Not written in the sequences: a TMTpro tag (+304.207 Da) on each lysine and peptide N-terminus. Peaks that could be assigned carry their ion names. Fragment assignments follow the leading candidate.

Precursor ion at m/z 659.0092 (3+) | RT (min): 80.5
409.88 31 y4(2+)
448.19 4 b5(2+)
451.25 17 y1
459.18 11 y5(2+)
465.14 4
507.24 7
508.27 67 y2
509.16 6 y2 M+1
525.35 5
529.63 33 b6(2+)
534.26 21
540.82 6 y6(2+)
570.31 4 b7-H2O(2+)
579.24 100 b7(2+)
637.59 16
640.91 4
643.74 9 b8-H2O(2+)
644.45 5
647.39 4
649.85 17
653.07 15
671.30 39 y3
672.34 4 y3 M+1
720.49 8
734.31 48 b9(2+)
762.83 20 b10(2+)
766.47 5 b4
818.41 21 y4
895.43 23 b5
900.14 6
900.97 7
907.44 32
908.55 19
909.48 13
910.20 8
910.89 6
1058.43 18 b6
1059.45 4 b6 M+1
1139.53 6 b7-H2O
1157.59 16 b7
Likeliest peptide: ADQFEYVM(+15.99)YGK
Assignment confidence: near certain
Monoisotopic mass: 1974.0054 Da; Bond coverage: 7 of 10; Protein match: DNA-directed RNA polymerases I, II, and III subunit RPABC3 (Polr2h, Q923G2)

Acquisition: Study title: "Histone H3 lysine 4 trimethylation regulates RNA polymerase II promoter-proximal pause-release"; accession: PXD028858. Sample origin: Mus musculus. Sample conditions: strain: E14 embryonic stem cells, DPY30-mAID; material: cells; extract: immunoprecipitate; mixed conditions: vehicle (DMSO) 0 h and auxin 8 h; anti-RNA polymerase II and IgG control pull-downs. Digestion enzyme: trypsin. Acquired on Orbitrap Fusion Lumos with CID. Fragment m/z values are accurate only to about 0.5.